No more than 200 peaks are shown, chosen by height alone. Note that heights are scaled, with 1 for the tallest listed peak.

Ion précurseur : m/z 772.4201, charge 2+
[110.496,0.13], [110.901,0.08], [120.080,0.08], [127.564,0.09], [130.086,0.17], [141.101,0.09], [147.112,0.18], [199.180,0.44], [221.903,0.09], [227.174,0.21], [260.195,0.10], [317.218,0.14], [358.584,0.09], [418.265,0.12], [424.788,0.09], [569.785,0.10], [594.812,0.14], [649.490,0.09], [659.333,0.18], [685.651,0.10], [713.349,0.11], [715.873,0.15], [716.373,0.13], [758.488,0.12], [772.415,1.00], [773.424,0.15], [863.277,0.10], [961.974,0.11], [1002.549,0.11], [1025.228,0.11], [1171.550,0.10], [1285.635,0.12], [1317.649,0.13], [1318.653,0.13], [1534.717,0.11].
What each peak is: y1-17 (130.086); y1 (147.112); a2 (199.180); b2 (227.174); y2 (260.195); y3 (317.218); y4 (418.265); y11^2 (594.812); y12^2 (659.333); y13^2 (715.873); y13^2 M+1 (716.373); y7 (758.488); precursor^2 (772.415); y9 (1002.549); y12 (1317.649); y12 M+1 (1318.653)
Best hit: LLEGEEDRLATGIK
P(correct): 0.99
Modified residues: none; Calculated mass: 1542.8253 Da; Mass error: +0.2 ppm; Intensity explained: 64%; Backbone bonds with an ion: 9 of 13; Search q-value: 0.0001; Neutral mass: 1542.826 Da; Residues the ladder does not order: G4-E5, E6-D7, R8-A10

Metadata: Sample origin: Sparus aurata. Conditions of this sample: material: skin mucus; treatment: hypoxia. enzyme=trypsin. Instrument for these spectra: Q Exactive.